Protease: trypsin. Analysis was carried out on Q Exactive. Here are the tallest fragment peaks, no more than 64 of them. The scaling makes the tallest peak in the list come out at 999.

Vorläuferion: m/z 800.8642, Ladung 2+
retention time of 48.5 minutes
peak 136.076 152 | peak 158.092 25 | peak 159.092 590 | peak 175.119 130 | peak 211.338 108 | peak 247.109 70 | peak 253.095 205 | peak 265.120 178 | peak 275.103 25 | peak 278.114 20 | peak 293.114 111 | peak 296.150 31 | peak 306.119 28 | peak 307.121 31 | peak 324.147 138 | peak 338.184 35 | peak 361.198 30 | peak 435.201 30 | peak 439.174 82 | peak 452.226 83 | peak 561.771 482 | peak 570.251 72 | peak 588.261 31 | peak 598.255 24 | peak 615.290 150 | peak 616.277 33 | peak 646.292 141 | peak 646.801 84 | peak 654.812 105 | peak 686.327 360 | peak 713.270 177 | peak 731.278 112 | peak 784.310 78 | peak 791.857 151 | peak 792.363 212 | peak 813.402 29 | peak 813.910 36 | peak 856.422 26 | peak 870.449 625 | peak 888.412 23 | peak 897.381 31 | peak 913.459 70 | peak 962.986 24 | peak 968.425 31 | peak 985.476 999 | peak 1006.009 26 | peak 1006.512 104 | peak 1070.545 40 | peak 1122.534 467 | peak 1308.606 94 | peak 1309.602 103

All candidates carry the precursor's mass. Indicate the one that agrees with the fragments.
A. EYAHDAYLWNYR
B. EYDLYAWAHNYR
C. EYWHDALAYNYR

Answer: C
Matches (b and y ions) = 7 for A, 6 for B and 13 for C.

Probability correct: 99%
Peak identities: y1 at 175.119; y2 at 338.184; y3 at 452.226; y4 at 615.290; y5 at 686.327; y7 at 870.449; y8 at 985.476; y9 at 1122.534; y9++ at 561.771; y10 at 1308.606; y10++ at 654.812; b2 at 293.114; b5 at 731.278; y1-NH3 at 158.092; y3-NH3 at 435.201; y10-NH3++ at 646.292; b2-H2O at 275.103; b5-H2O at 713.270; b6-H2O at 784.310; b8-H2O at 968.425; a2 at 265.120; precursor-H2O++ at 791.857; int HD at 253.095; int YN at 278.114; int WH-CO at 296.150; int WH at 324.147; int WHD at 439.174; imm. Y at 136.076; imm. W at 159.092; precursor-H2O++ isotope at 792.363; y10 isotope at 1309.602